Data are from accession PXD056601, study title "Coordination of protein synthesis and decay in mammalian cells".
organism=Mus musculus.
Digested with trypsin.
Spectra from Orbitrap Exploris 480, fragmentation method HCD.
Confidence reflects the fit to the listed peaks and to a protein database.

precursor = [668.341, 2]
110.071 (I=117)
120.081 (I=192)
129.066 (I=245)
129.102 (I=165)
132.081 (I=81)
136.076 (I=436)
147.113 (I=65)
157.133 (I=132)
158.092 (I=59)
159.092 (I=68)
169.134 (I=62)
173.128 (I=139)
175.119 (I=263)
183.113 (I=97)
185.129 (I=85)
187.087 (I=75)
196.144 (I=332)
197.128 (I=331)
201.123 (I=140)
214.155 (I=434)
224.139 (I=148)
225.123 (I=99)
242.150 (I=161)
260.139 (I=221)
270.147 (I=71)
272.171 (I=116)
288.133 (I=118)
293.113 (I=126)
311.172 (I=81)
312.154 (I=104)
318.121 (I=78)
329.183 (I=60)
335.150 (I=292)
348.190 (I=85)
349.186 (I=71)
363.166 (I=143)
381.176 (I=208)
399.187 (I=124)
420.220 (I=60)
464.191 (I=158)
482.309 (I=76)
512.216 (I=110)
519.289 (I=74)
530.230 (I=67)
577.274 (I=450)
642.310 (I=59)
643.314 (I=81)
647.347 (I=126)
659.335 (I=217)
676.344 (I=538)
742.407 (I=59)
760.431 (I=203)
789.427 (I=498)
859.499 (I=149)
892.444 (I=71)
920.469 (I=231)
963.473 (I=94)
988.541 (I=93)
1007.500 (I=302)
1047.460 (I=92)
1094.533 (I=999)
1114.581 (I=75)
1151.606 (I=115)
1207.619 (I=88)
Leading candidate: QLSSMLVLEC[+57.0215]R [very high]
Mods: carbamidomethylation on C10 | Chemical formula: C55H98N16O18S2 | Explained intensity: 54% | Bonds covered: 10 of 10 | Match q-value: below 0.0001 | Protein match: CTTNBP2 N-terminal-like protein (Cttnbp2nl, Q99LJ0) | Protein's organism: Mus musculus
Fragment assignments: {"175.119": "y1 +R", "335.150": "y2 +C[+57.0215]", "464.191": "y3 +E", "577.274": "y4 +L", "676.344": "y5 +V", "789.427": "y6 +L", "920.469": "y7 +M", "1007.500": "y8 +S", "1094.533": "y9 +S", "1207.619": "y10 +L", "242.150": "b2 +QL", "329.183": "b3 +S", "158.092": "y1-NH3", "318.121": "y2-NH3", "224.139": "b2-H2O", "225.123": "b2-NH3", "311.172": "b3-H2O", "312.154": "b3-NH3", "399.187": "b4-NH3", "530.230": "b5-NH3", "643.314": "b6-NH3", "214.155": "a2", "659.335": "prec-H2O(2+)", "173.128": "int. LS-CO", "183.113": "int. LS-H2O", "201.123": "int. LS"}
Another precursor seems to contribute: AIYEVLQVASSR, charge 2, m/z 668.37; its peaks: b2 185.129, b3 348.190, y3 349.186, y4 420.220, y5 519.289, y6 647.347, y7 760.431, y8 859.499, y9 988.541, y10 1151.606